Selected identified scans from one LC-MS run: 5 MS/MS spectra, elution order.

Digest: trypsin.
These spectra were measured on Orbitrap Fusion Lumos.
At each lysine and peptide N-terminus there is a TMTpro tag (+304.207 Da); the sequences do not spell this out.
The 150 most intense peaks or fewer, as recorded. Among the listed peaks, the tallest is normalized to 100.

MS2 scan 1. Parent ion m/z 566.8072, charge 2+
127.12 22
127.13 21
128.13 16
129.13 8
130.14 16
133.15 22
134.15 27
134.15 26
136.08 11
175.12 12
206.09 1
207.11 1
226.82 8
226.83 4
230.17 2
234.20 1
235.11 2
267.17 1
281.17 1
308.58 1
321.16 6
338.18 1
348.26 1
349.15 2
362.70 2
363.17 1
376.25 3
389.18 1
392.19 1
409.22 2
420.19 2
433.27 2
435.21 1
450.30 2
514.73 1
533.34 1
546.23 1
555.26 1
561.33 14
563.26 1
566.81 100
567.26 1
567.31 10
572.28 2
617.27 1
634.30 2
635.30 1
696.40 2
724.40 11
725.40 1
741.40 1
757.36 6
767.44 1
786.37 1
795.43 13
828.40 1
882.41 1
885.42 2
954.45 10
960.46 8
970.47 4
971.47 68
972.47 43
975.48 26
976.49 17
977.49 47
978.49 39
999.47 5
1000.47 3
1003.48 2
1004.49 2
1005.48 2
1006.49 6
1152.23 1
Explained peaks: y1+ +R (175.12); y2+ +Y (338.18); y3+ +A (409.22); y4+ +Y (572.28); y6+ +GQ (757.36); b1+ +A (376.25); b2+ +G (433.27); b3+ +Q (561.33); b4+ +Y (724.40); b5+ +A (795.43); y2-NH3+ (321.16); y3-NH3+ (392.19); y4-NH3+ (555.26); a1+ (348.26); a3+ (533.34); a4+ (696.40); a5+ (767.44); p++ (566.81); internal GQY (349.15); internal QYA (363.17); internal GQYA (420.19); imm(Y) (136.08); tag reporter (127.12); tag reporter (127.13); tag reporter (128.13); tag reporter (129.13); tag reporter (130.14); tag reporter (133.15); tag reporter (134.15); tag reporter (134.15); p++ isotope (567.31); b4+ isotope (725.40)
Sequence: AGQYAYR
Match confidence: confident
Calculated monoisotopic mass: 1131.5997 Da | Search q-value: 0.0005 | Observed mass: 1131.600 Da | Order taken from the database: none

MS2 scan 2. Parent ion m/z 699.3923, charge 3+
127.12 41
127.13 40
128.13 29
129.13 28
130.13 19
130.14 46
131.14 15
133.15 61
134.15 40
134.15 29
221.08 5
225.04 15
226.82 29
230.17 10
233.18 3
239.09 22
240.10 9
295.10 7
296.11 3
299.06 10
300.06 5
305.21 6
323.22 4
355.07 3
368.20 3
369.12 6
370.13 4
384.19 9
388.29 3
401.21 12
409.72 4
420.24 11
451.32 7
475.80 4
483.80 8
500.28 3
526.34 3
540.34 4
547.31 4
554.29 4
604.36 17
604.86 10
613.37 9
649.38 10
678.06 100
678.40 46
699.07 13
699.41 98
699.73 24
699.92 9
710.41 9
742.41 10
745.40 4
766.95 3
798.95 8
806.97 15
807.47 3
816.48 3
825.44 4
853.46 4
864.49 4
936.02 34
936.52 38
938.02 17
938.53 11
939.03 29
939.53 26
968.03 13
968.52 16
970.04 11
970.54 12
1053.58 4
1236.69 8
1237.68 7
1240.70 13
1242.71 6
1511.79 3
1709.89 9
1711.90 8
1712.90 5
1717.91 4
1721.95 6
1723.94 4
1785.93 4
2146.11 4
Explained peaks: y3+ +PER (401.21); y4+ +V (500.28); y5+ +L (613.37); y6+ +E (742.41); b1+ +D (420.24); b3++ +NK (483.80); b4++ +L (540.34); b8++ (798.95); y3-NH3+ (384.19); y7-CH4SO+ (825.44); p-CH4SO+++ (678.06); tag ion (305.21); tag reporter (127.12); tag reporter (127.13); tag reporter (128.13); tag reporter (129.13); tag reporter (130.13); tag reporter (130.14); tag reporter (131.14); tag reporter (133.15); tag reporter (134.15); tag reporter (134.15); p-CH4SO+++ isotope (678.40)
Sequence: DNKLQM(+15.99)ELVPER
Match confidence: fairly confident
Calculated monoisotopic mass: 2095.1593 Da | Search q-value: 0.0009 | Observed mass: 2095.155 Da | Order taken from the database: N2-K3, Q5-M6, P10-R12

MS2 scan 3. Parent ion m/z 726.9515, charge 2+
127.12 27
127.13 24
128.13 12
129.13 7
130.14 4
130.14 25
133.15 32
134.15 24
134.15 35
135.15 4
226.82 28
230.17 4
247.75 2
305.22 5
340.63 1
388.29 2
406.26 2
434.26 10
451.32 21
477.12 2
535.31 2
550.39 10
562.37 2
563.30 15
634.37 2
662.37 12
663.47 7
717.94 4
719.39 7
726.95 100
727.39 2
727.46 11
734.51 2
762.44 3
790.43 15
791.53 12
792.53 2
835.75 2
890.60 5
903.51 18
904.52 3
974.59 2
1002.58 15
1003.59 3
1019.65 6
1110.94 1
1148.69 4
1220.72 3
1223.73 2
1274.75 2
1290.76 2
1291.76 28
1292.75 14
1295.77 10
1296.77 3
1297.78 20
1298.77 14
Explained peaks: y1+ +K (451.32); y2+ +V (550.39); y3+ +L (663.47); y4+ +A (734.51); y5+ +G (791.53); y6+ +V (890.60); y7+ +E (1019.65); b1+ +E (434.26); b2+ +E (563.30); b3+ +V (662.37); b4+ +G (719.39); b5+ +A (790.43); b6+ +L (903.51); b7+ +V (1002.58); a1+ (406.26); a2+ (535.31); a3+ (634.37); a5+ (762.44); a7+ (974.59); p-H2O++ (717.94); p++ (726.95); tag ion (305.22); tag reporter (127.12); tag reporter (127.13); tag reporter (128.13); tag reporter (129.13); tag reporter (130.14); tag reporter (130.14); tag reporter (133.15); tag reporter (134.15); tag reporter (134.15); tag reporter (135.15); p++ isotope (727.46); y5+ isotope (792.53); b6+ isotope (904.52); b7+ isotope (1003.59)
Sequence: EEVGALVK
Match confidence: confident
Calculated monoisotopic mass: 1451.8845 Da | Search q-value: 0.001 | Observed mass: 1451.888 Da | Order taken from the database: none

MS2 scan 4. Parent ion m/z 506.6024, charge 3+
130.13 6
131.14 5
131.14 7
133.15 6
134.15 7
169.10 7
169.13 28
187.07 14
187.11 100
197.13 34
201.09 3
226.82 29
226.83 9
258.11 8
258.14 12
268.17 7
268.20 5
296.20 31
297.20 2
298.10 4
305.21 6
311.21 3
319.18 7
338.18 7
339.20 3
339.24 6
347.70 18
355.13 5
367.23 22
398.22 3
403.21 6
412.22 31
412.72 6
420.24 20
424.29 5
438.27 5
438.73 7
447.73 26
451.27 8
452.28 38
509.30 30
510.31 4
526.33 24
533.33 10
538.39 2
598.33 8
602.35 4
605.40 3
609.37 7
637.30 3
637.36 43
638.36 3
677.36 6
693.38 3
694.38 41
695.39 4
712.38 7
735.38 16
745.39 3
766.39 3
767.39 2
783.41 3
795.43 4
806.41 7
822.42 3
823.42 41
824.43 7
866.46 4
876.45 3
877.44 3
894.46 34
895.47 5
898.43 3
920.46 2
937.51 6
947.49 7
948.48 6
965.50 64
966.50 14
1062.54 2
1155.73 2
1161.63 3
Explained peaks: y2+ +YR (338.18); y3+ +I (451.27); y4+ +F (598.33); y5+ +N (712.38); y6+ +A (783.41); y7+ +D (898.43); b1+ +D (420.24); b2+ +I (533.33); b4+ +SD (735.38); b6+ +AN (920.46); y6-NH3+ (766.39); b3-H2O+ (602.35); tag ion (305.21); tag reporter (130.13); tag reporter (131.14); tag reporter (131.14); tag reporter (133.15); tag reporter (134.15); y6-NH3+ isotope (767.39)
Sequence: DISDANFIYR
Match confidence: fairly confident
Calculated monoisotopic mass: 1516.7846 Da | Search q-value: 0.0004 | Observed mass: 1516.785 Da | Order taken from the database: Y9-R10

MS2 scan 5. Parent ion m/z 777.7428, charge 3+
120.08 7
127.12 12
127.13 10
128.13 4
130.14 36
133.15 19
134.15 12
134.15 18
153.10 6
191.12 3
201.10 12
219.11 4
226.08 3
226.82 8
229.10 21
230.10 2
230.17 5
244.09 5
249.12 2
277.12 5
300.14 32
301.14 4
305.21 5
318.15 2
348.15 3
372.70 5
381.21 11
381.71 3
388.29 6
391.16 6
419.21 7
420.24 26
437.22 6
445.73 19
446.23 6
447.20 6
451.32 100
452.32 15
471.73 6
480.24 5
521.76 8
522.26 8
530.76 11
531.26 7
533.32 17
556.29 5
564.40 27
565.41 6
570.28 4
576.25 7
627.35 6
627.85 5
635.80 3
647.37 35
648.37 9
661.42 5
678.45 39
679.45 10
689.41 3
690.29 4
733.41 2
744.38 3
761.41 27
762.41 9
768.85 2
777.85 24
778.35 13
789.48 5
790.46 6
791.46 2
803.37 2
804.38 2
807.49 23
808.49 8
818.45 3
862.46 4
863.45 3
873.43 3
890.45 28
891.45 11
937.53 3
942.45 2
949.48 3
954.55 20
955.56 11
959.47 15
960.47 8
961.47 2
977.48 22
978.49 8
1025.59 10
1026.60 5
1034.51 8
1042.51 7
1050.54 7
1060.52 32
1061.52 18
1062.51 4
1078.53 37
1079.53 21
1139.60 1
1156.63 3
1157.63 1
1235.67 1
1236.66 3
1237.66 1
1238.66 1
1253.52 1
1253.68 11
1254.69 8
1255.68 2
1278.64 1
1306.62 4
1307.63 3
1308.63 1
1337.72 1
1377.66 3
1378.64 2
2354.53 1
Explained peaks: y1+ +K (451.32); y2+ +I (564.40); y3+ +N (678.45); y4+ +E (807.49); y5+ +F (954.55); y6+ +A (1025.59); y7+ +M (1156.63); y8+ +P (1253.68); y8++ (627.35); b1+ +D (420.24); b2+ +L (533.32); b3+ +N (647.37); b4+ +N (761.41); b5+ +E (890.45); b6+ +S (977.48); b7+ +T (1078.53); b9+ +PM (1306.62); b10+ +A (1377.66); y3-NH3+ (661.42); y4-H2O+ (789.48); y4-NH3+ (790.46); y5-NH3+ (937.53); y7-NH3+ (1139.60); y8-H2O+ (1235.67); y8-NH3+ (1236.66); b4-NH3+ (744.38); b5-NH3+ (873.43); b6-H2O+ (959.47); b7-H2O+ (1060.52); a4+ (733.41); a5+ (862.46); a6+ (949.48); a7+ (1050.54); internal AF-CO (191.12); internal PM-CO (201.10); internal AF (219.11); internal NE-H2O (226.08); internal PM (229.10); internal NE (244.09); internal FE-CO (249.12); internal FE (277.12); internal PMA (300.14); internal AFE (348.15); internal FEN (391.16); internal PMAF (447.20); internal PMAFE (576.25); internal PMAFEN (690.29); imm(F) (120.08); tag ion (305.21); tag reporter (127.12); tag reporter (127.13); tag reporter (128.13); tag reporter (130.14); tag reporter (133.15); tag reporter (134.15); tag reporter (134.15); internal PM isotope (230.10); internal PMA isotope (301.14); y1+ isotope (452.32); y2+ isotope (565.41); y8++ isotope (627.85); b3+ isotope (648.37); y3+ isotope (679.45); b4+ isotope (762.41); y4-NH3+ isotope (791.46); y4+ isotope (808.49); a5+ isotope (863.45); b5+ isotope (891.45); y5+ isotope (955.56); b6-H2O+ isotope (960.47); b6-H2O+ 2nd isotope (961.47); b6+ isotope (978.49); y6+ isotope (1026.60); b7-H2O+ isotope (1061.52); b7-H2O+ 2nd isotope (1062.51); b7+ isotope (1079.53); y7+ isotope (1157.63); y8-NH3+ isotope (1237.66); y8-NH3+ 2nd isotope (1238.66); y8+ isotope (1254.69); y8+ 2nd isotope (1255.68); b9+ isotope (1307.63); b9+ 2nd isotope (1308.63)
Sequence: DLNNESTPMAFENIK
Match confidence: confident
Calculated monoisotopic mass: 2330.2073 Da | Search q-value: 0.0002 | Observed mass: 2330.207 Da | Order taken from the database: none